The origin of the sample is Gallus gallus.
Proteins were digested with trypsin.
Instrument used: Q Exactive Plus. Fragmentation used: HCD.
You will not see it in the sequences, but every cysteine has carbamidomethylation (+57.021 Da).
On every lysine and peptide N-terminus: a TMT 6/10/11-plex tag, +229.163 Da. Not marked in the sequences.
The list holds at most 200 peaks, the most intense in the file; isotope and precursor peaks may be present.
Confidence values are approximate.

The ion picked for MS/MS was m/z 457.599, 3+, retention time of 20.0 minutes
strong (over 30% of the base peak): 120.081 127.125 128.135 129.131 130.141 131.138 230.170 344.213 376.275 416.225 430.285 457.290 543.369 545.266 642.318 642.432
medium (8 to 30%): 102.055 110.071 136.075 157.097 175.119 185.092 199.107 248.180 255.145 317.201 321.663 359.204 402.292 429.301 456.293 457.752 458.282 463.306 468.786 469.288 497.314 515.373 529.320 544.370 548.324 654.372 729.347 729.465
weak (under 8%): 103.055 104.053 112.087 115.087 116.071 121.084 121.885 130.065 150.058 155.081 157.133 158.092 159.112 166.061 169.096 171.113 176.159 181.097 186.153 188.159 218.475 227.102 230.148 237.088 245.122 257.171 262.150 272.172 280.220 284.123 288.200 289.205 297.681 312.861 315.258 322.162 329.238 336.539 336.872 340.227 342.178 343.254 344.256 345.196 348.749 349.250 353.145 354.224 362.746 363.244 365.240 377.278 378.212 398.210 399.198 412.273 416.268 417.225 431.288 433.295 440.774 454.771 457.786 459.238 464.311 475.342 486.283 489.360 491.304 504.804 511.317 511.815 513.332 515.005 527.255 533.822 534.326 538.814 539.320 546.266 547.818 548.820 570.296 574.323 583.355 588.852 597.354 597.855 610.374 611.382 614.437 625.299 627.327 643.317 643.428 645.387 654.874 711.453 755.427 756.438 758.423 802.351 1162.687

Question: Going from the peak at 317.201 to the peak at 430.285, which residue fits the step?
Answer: That is a gap of 113.084, so it matches leucine or isoleucine (L/I) (residue mass 113.084).

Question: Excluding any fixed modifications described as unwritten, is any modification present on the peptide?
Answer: The answer is no.

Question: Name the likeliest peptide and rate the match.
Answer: SILVSPEGPSR 99%

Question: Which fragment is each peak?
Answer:
175.119 → y1
262.150 → y2
359.204 → y3
416.225 → y4
545.266 → y5
642.318 → y6
321.663 → y6^2
729.347 → y7
317.201 → b1
430.285 → b2
543.369 → b3
642.432 → b4
729.465 → b5
158.092 → y1-17
245.122 → y2-17
342.178 → y3-17
398.210 → y4-18
399.198 → y4-17
527.255 → y5-18
412.273 → b2-18
711.453 → b5-18
289.205 → a1
402.292 → a2
515.373 → a3
155.081 → GP internal
157.097 → SP-28 internal
185.092 → SP internal
199.107 → PE-28 internal
227.102 → PE internal
284.123 → PEG internal
102.055 → immonium E
112.087 → immonium R-17
230.170 → intact tag
127.125 → reporter ion
128.135 → reporter ion
129.131 → reporter ion
130.141 → reporter ion
131.138 → reporter ion
322.162 → y6^2+i
417.225 → y4+i
431.288 → b2+i
544.370 → b3+i
546.266 → y5+i
643.317 → y6+i

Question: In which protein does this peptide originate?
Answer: RRP1B protein (RCJMB04_2g2, Q5F481), residues 700 to 710; number of other genes with the same peptide: 1.

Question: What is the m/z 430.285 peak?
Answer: The signal at m/z 430.285 is annotated b2: the first 2 residues (SI), charge 1+.

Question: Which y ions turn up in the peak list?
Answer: y1, y2, y3, y4, y5, y6 and y7.

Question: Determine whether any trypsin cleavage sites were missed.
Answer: No missed cleavages.